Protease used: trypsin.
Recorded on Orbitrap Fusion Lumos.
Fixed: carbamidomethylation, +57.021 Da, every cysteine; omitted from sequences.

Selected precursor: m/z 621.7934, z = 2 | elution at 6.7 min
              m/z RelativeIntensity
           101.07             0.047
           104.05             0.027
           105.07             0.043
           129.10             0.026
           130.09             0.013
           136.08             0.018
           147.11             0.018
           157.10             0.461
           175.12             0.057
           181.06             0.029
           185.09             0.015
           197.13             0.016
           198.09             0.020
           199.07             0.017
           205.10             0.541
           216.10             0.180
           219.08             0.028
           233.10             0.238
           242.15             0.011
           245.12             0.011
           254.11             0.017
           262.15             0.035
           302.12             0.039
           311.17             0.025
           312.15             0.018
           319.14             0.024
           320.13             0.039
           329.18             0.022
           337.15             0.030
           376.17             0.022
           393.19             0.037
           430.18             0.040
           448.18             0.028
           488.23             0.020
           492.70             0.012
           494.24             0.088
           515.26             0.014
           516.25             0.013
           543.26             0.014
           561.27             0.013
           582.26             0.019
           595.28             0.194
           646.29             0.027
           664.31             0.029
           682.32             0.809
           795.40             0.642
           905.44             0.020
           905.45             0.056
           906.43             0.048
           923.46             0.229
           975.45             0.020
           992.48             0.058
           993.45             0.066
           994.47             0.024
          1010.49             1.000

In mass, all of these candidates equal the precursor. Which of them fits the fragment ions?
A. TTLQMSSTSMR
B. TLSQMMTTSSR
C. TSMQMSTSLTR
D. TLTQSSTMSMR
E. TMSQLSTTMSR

Best fit: E
Per candidate, the matched b and y ions number 3 for A, 4 for B, 5 for C, 2 for D and 13 for E.

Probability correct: 99%
Matched peaks:
- 175.12: y(1)
- 262.15: y(2)
- 393.19: y(3)
- 494.24: y(4)
- 595.28: y(5)
- 682.32: y(6)
- 795.40: y(7)
- 923.46: y(8)
- 1010.49: y(9)
- 233.10: b(2)
- 320.13: b(3)
- 448.18: b(4)
- 561.27: b(5)
- 245.12: y(2)-NH3
- 376.17: y(3)-NH3
- 664.31: y(6)-H2O
- 905.45: y(8)-H2O
- 906.43: y(8)-NH3
- 992.48: y(9)-H2O
- 302.12: b(3)-H2O
- 430.18: b(4)-H2O
- 543.26: b(5)-H2O
- 205.10: a(2)
- 198.09: SQ-H2O internal
- 216.10: SQ internal
- 219.08: MS internal
- 242.15: QL internal
- 311.17: SQL-H2O internal
- 329.18: SQL internal
- 101.07: imm Q
- 104.05: imm M